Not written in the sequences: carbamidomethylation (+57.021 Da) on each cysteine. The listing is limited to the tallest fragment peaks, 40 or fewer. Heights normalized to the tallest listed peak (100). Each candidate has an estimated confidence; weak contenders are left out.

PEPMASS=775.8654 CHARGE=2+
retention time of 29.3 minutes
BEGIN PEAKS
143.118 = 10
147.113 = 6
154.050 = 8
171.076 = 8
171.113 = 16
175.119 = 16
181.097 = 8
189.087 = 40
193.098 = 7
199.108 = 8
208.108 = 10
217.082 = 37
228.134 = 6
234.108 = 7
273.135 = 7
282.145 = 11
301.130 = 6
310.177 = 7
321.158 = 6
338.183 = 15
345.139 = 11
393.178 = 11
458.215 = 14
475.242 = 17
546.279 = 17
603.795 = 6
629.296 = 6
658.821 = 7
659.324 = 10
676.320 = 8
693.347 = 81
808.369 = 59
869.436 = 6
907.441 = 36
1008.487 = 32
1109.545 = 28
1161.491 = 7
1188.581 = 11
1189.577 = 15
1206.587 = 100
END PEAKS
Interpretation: SEQPTTVDFAHYR [almost certain, 99%]
PTMs: none | Molecular formula: C68H99N19O23 | Theoretical neutral mass: 1549.7161 Da | Precursor mass error: +0.1 ppm | Cleavages seen: 11 of 12 | Species: Madurella mycetomatis | Observed mass: 1549.716 Da | Cleavage: one end was not made by the enzyme
Interpreted peaks: {"PT-CO internal": 171.113, "y1+": 175.119, "PT-H2O internal": 181.097, "a2+": 189.087, "PT internal": 199.108, "b2+": 217.082, "HY-CO internal": 273.135, "HY internal": 301.130, "y2-NH3+": 321.158, "y2+": 338.183, "b3+": 345.139, "y3-NH3+": 458.215, "y3+": 475.242, "y4+": 546.279, "y10++": 603.795, "y11-H2O++": 658.821, "y11-NH3++": 659.324, "y5-NH3+": 676.320, "y5+": 693.347, "y6+": 808.369, "y7+": 907.441, "y8+": 1008.487, "y9+": 1109.545, "y10-H2O+": 1188.581, "y10-NH3+": 1189.577, "y10+": 1206.587}

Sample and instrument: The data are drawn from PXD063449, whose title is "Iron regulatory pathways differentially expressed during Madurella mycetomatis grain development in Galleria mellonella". Sample: Madurella mycetomatis. The sample: strain: MM55; material: mycelia; treatment: iron limitation; time: 7 days; medium: iron-deplete yeast nitrogen base with glucose and glutamine, pH 6.5; extract: SDS lysate, FASP tryptic digest. For digestion, trypsin was used. The mass spectrometer used was Q Exactive, with HCD as the fragmentation method.